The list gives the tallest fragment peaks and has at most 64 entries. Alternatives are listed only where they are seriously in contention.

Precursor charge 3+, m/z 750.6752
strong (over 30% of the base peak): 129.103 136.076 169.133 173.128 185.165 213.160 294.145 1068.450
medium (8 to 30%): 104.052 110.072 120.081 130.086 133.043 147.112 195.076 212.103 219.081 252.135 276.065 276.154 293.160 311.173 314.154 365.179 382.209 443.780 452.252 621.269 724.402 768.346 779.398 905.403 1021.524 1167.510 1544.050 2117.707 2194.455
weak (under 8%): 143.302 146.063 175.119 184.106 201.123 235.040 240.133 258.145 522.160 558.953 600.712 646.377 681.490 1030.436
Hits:
1. VLMSLC[Carbamidomethyl]DYTVYHFSEEEK - probable
Theoretical neutral mass: 2249.0021 Da
Error: +0.8 ppm
Share of listed intensity explained: 62%
Bonds covered: 8 of 17
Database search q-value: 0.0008
Protein match: Bacteriohemerythrin (FUT82_15300, A0A0B7GXH7)
Location: 52-69
Neutral mass: 2249.004 Da
What each peak is: 104.05 = immonium M; 110.07 = immonium H; 120.08 = immonium F; 129.10 = y1-H2O; 130.09 = y1-NH3; 133.04 = immonium C(cam); 136.08 = immonium Y; 147.11 = y1; 173.13 = int SL-CO; 185.17 = a2; 201.12 = int SL; 213.16 = b2; 219.08 = int MS; 258.15 = y2-H2O; 276.07 = int C[Carbamidomethyl]D; 276.15 = y2; 621.27 = y5; 768.35 = y6; 905.40 = y7; 1068.45 = y8; 1167.51 = y9
Looks chimeric with: NPVAVIENNVFGTK, charge 2, m/z 751.41; its peaks: 212.10 = b2; 311.17 = b3; 382.21 = b4; 452.25 = y4; 779.40 = y7; 1021.52 = y9

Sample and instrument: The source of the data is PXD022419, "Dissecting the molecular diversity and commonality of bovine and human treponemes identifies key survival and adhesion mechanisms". Sample conditions: material: cell pellet. The digesting enzyme was trypsin. Run on Q Exactive.